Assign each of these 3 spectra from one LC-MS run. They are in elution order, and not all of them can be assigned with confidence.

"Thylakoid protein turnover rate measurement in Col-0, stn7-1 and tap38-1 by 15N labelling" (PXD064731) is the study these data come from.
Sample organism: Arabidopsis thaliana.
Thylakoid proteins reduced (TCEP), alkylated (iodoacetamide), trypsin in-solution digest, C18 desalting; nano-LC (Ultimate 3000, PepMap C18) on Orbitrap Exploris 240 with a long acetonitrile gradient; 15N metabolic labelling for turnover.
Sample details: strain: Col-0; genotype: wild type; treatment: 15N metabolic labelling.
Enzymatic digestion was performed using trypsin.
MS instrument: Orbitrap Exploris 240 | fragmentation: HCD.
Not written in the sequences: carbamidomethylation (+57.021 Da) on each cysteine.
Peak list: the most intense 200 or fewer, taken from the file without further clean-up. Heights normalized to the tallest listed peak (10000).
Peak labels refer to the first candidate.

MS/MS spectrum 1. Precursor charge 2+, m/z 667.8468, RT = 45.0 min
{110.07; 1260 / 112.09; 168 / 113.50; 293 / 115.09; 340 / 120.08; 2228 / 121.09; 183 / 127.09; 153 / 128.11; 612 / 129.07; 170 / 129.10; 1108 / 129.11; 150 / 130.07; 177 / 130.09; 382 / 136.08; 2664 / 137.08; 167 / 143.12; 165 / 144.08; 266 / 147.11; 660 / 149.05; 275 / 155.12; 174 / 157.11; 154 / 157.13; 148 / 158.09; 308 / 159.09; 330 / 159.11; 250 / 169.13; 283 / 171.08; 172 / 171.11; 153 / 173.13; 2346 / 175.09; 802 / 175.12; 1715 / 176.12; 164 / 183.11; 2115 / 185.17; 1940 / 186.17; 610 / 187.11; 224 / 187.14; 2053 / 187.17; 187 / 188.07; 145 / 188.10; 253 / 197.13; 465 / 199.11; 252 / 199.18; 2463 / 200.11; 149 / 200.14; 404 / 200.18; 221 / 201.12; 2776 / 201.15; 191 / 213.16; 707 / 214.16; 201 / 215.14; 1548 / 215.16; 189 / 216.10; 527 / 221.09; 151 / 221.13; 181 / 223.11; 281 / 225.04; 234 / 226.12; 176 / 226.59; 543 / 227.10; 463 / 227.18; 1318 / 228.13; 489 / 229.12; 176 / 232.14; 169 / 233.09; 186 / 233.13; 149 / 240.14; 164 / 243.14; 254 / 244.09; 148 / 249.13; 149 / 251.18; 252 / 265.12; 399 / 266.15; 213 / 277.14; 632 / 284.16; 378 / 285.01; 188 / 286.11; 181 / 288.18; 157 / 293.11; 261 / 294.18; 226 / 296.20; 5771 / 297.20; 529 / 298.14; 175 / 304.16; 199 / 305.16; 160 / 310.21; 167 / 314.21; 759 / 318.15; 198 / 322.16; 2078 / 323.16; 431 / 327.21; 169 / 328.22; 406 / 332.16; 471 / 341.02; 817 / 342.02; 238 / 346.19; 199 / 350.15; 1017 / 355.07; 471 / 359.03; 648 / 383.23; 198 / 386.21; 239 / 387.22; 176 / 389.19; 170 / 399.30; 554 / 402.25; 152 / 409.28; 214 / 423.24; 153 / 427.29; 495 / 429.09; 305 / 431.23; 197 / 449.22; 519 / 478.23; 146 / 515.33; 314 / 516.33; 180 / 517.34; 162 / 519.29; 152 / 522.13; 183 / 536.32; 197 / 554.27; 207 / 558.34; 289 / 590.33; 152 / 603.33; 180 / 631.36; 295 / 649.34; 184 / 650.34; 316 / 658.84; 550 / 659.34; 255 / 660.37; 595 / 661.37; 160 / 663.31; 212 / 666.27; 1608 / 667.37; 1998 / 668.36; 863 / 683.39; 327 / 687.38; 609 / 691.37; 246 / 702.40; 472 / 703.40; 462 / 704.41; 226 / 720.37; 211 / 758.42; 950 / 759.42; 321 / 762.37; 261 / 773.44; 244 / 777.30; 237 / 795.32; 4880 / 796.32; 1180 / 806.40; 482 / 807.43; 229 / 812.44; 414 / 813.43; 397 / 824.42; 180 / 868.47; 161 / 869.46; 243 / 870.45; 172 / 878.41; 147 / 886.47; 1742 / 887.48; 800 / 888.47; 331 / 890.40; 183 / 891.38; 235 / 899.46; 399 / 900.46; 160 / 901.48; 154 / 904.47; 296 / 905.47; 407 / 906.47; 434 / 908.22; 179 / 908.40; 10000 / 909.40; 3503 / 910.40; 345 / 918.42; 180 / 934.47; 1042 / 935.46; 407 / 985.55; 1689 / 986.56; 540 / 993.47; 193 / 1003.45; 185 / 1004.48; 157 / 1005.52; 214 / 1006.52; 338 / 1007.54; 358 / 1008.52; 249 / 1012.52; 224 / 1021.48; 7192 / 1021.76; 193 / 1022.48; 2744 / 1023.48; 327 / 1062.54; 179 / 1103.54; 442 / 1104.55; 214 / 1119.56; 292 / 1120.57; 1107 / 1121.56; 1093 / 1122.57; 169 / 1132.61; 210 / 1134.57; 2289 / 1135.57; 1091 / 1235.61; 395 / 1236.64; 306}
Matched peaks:
112.09 → immonium R-NH3
120.08 → immonium F
121.09 → immonium F iso1
129.11 → immonium R
157.11 → y(1)-H2O
158.09 → y(1)-NH3
159.09 → immonium W
175.09 → a(1)
175.12 → y(1)
176.12 → y(1) iso1
232.14 → y(2)
322.16 → a(2)
323.16 → a(2) iso1
346.19 → y(3)
350.15 → b(2)
449.22 → b(3)
558.34 → y(5)
658.84 → prec-H2O++
659.34 → prec-H2O++ iso1
687.38 → y(6)
758.42 → y(7)
868.47 → y(8)-H2O
869.46 → y(8)-NH3
870.45 → y(8)-NH3 iso1
886.47 → y(8)
887.48 → y(8) iso1
985.55 → y(9)
986.56 → y(9) iso1
1103.54 → b(9)
1104.55 → b(9) iso1
1132.61 → y(10)
Proposed peptide: W[+15.9949]FVQAELVNGR (75%)

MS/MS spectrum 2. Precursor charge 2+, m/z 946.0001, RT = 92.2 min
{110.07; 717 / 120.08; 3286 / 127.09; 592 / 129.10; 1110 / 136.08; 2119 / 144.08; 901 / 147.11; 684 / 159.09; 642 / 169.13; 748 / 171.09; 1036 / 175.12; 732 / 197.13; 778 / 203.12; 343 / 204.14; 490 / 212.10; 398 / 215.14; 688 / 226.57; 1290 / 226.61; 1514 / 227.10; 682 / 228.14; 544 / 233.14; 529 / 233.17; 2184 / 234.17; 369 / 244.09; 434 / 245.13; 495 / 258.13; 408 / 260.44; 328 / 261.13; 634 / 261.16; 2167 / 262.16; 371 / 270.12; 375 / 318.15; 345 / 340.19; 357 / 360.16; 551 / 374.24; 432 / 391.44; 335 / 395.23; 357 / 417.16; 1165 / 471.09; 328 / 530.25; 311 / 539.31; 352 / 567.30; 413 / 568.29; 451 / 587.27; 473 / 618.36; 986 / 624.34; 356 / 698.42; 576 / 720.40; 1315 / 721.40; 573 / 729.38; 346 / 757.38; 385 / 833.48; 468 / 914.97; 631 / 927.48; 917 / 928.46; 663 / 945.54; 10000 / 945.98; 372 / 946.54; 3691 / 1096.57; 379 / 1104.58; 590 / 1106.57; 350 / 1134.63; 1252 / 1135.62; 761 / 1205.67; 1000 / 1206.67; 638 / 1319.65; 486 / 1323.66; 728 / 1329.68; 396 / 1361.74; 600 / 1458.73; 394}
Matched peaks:
120.08 → immonium F
129.10 → y(1)-H2O
147.11 → y(1)
159.09 → immonium W
228.14 → internal-GVA
258.13 → a(2)
340.19 → internal-LPE
395.23 → y(3)
417.16 → b(3)
530.25 → b(4)
539.31 → y(9)++
587.27 → b(5)
720.40 → y(6)
721.40 → y(6) iso1
729.38 → a(7)
757.38 → b(7)
833.48 → y(7)
1134.63 → y(10)
1205.67 → y(11)
1206.67 → y(11) iso1
Proposed peptide: [+27.9949]-WAMLGVAGMLLPEVFTK (80%)

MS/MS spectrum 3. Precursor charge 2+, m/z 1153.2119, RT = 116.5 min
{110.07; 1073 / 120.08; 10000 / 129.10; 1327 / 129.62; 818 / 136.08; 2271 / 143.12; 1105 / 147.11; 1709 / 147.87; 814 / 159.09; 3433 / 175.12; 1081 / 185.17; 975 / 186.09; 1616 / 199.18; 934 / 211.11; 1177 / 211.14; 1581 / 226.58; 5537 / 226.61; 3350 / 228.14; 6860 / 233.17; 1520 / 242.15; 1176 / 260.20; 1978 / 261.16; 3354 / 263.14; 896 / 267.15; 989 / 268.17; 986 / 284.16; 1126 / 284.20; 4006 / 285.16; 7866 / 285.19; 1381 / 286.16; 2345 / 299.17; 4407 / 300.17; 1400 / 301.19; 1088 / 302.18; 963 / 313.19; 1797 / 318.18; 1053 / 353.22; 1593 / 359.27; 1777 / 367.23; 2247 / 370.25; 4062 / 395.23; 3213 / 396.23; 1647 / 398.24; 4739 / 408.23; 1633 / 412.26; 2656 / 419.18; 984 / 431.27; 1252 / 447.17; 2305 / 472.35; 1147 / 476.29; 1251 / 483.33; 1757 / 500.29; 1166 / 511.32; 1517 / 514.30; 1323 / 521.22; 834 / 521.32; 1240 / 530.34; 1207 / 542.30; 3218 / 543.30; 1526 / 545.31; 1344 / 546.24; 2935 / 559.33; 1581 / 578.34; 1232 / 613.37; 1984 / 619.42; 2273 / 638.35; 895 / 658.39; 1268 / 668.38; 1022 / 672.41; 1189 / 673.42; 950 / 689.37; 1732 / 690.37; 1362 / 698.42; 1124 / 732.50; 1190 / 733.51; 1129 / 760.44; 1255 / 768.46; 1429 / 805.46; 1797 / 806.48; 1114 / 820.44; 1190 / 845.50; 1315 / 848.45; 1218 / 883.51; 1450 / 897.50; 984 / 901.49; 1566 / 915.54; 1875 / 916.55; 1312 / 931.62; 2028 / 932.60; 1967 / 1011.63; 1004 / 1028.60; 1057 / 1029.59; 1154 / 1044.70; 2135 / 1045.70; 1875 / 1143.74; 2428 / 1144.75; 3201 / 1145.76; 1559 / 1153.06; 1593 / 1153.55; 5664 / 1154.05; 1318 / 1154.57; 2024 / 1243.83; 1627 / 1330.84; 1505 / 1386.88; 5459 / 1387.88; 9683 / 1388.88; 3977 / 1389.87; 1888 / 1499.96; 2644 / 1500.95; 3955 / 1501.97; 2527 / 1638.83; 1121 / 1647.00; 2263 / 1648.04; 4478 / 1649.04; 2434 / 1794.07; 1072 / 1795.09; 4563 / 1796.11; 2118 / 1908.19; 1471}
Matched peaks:
120.08 → immonium F
129.10 → y(1)-H2O
147.11 → y(1)
211.11 → b(2)-NH3
228.14 → b(2)
260.20 → y(2)
267.15 → b(3)-H2O
284.20 → internal-GLL
285.16 → b(3)
286.16 → b(3) iso1
299.17 → internal-QGL
300.17 → internal-QGL iso1
313.19 → internal-LAQ
318.18 → internal-FLG
359.27 → y(3)
370.25 → a(4)
398.24 → b(4)
408.23 → internal-LFF
412.26 → internal-QGLL
472.35 → y(4)
483.33 → a(5)
511.32 → b(5)
619.42 → y(5)
658.39 → b(6)
732.50 → y(6)
805.46 → b(7)
1044.70 → y(9)
1045.70 → y(9) iso1
1143.74 → y(10)
1144.75 → y(10) iso1
1145.76 → y(10) iso2
1386.88 → y(13)
1387.88 → y(13) iso1
1388.88 → y(13) iso2
1499.96 → y(14)
1500.95 → y(14) iso1
1501.97 → y(14) iso2
1647.00 → y(15)
1794.07 → y(16)
1795.09 → y(16) iso1
Proposed peptide: VQGLLFFLGSVVLAQIFLVLK picked at isotope +1 (98%)
Modified residues: none
Monoisotopic mass: 2303.4021 Da
Residues whose order the peaks leave open: V1-Q2, G9-V11, L13-Q15